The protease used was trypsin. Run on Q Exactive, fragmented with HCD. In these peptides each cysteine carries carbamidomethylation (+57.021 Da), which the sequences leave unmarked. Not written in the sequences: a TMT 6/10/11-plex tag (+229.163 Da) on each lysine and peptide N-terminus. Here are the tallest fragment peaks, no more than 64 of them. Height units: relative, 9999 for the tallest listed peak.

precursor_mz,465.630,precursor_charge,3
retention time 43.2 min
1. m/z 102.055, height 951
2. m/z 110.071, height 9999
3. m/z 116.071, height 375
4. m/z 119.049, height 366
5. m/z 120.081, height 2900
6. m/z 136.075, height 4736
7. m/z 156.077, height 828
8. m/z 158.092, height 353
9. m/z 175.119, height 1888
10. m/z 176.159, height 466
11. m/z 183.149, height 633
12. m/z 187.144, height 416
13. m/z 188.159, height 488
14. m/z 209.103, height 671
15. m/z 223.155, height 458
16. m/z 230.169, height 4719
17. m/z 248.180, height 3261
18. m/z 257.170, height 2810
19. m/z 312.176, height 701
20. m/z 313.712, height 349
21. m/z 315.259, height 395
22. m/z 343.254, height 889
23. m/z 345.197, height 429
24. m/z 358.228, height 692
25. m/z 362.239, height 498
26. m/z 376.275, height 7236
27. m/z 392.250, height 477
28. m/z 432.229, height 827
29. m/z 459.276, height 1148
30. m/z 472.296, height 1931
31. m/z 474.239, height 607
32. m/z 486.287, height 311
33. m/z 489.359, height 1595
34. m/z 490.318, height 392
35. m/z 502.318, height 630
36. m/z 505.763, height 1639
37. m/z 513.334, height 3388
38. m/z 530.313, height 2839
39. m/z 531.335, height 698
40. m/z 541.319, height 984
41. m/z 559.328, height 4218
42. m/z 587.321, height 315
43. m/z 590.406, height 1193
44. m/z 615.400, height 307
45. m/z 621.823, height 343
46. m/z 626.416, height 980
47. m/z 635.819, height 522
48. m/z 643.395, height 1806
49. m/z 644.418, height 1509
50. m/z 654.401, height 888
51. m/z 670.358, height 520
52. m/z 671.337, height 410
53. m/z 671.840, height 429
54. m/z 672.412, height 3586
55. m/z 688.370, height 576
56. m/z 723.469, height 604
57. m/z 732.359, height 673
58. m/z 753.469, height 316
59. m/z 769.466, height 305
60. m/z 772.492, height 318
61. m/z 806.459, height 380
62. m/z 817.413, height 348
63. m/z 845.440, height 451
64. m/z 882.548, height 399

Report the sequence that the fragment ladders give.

Precursor: m/z 465.630; charge: 3+; neutral mass: 1393.868 Da.

The y series is read from the C-terminus and starts from water plus a proton (19.018):
y1 376.275: +357.257 = K(+229.16)
y2 513.334: +137.059 = H
y3 626.416: +113.082 = L/I
y4 723.469: +97.053 = P
Step from the last y ion to MH+: 671.41 = a gap of unknown composition

b ladder (N-terminus first), start = proton (1.007):
b1 343.254: +342.247 = L/I with the terminal +229.16
b2 472.296: +129.042 = E
b3 559.328: +87.032 = S
b4 672.412: +113.084 = L/I
b5 769.466: +97.054 = P
b6 882.548: +113.082 = L/I
Going from the last b ion to the whole peptide (MH+ minus water): 494.32 = a gap, perhaps H + K(+229.16)

It matches LESLPLHK, which is 1393.870 Da by calculation. The masses do not tell L from I, so that choice is not read from the ladders.

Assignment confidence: 99%
Peak identities:
ion	m/z
Imm-H	110.071
y1	376.275
intact tag	230.169
b3	559.328
b4	672.412
y2	513.334
y2++	257.170
b2	472.296
a4	644.418
b3-H2O	541.319
y3	626.416
Imm-E	102.055
b1	343.254
b4-H2O	654.401
a3	531.335
y4	723.469
y4++	362.239
b6	882.548
a1	315.259
y3++	313.712
b5	769.466